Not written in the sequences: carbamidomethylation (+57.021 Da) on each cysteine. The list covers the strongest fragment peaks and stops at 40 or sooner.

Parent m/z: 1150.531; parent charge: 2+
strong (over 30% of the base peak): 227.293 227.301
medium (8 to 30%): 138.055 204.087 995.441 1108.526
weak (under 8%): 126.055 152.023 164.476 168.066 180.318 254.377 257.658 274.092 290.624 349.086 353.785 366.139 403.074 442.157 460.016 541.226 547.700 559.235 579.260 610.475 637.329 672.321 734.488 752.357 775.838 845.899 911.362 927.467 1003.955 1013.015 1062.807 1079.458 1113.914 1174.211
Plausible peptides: {"AEDGSVIDYELIDQDARDLY": "strong"}
Mods: none
Formula: C99H150N24O39
Calculated monoisotopic mass: 2299.0492 Da
Intensity explained: 20%
Specificity: one end was not made by the enzyme
Assignments: b5-H2O at 442.157, b6-H2O at 541.226, b6 at 559.235, y5 at 637.329, b7 at 672.321, y6 at 752.357, y8 at 995.441, b10 at 1079.458, y9 at 1108.526

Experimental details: The origin of the sample is Homo sapiens. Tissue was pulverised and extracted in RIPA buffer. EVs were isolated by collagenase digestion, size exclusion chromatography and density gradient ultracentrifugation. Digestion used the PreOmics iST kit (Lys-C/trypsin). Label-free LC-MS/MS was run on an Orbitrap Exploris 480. The digesting enzyme was trypsin. Instrument: Orbitrap Exploris 480; fragmentation: HCD.